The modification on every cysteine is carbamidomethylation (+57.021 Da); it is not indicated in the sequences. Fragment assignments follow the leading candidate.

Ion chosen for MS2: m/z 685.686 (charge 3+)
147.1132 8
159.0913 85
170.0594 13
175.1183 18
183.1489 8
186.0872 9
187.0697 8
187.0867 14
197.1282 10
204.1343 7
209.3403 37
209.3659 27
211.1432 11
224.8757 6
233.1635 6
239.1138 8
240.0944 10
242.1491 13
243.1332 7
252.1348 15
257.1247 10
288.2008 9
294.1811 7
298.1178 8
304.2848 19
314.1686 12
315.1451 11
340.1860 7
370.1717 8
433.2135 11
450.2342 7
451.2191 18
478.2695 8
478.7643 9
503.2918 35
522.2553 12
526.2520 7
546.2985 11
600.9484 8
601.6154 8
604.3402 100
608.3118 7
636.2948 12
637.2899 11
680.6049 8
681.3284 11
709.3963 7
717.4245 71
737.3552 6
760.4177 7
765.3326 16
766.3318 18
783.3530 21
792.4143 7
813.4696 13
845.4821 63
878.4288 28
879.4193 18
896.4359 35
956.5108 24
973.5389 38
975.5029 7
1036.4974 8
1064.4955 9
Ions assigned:
  175.1183 y1 +R
  288.2008 y2 +L
  503.2918 y4 +SQ
  604.3402 y5 +T
  717.4245 y6 +I
  845.4821 y7 +Q
  973.5389 y8 +Q
  783.3530 b7
  896.4359 b8 +L
  956.5108 y8-17
  478.2695 y8-18^2
  478.7643 y8-17^2
  450.2342 b4-18
  451.2191 b4-17
  522.2553 b5-17
  636.2948 b6-18
  765.3326 b7-18
  766.3318 b7-17
  878.4288 b8-18
  1064.4955 b9-18
  183.1489 internal PI-28
  187.0697 internal AD
  211.1432 internal PI
  242.1491 internal QI
  243.1332 internal IE
  257.1247 internal QQ
  314.1686 internal IEA
  315.1451 internal WQ
  340.1860 internal PIE
  526.2520 internal PIEAD
  159.0913 Imm-W
What it could be:
1) QPIEADELWQQITSQLR (near certain, 99%)
Chemical formula: C90H143N25O30 | Monoisotopic mass: 2054.0433 Da | Bonds covered: 9 of 16 | Precursor neutral mass: 2054.036 Da | Stretches of unproven order: Q1-E7, S14-Q15

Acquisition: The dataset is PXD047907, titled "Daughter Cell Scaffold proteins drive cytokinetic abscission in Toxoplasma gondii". The origin of the sample is Toxoplasma gondii GT1. Peptides were produced with trypsin as the protease. MS/MS acquired on Q Exactive.